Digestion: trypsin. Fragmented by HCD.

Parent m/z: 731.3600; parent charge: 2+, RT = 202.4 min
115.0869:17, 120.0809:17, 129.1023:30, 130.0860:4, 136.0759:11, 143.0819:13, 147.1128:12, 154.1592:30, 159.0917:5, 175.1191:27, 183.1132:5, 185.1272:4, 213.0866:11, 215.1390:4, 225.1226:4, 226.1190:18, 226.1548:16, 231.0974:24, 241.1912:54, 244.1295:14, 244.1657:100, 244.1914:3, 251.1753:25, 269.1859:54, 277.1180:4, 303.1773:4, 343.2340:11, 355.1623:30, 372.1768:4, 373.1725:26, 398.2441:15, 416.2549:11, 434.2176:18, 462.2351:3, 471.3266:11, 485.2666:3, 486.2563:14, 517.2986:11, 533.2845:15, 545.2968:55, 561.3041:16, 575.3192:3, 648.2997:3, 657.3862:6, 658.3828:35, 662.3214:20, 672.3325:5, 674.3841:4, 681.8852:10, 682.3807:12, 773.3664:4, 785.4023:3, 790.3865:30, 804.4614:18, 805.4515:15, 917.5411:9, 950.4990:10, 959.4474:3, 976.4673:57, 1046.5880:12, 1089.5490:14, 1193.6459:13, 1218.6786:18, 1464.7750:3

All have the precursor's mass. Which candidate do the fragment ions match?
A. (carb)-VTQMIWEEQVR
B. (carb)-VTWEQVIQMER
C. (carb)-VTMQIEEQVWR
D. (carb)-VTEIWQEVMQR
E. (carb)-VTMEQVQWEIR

Option D: (carb)-VTEIWQEVMQR. Matched ions (b and y): 3 for A, 3 for B, 3 for C, 13 for D and 3 for E.

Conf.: 99%
Peak assignments: 115.0869 (a1), 143.0819 (b1), 159.0917 (imm. W), 175.1191 (y1), 226.1190 (b2-H2O), 244.1295 (b2), 303.1773 (y2), 355.1623 (b3-H2O), 373.1725 (b3), 434.2176 (y3), 486.2563 (b4), 533.2845 (y4), 662.3214 (y5), 672.3325 (b5), 773.3664 (y6-NH3), 790.3865 (y6), 959.4474 (y7-NH3), 976.4673 (y7), 1089.5490 (y8)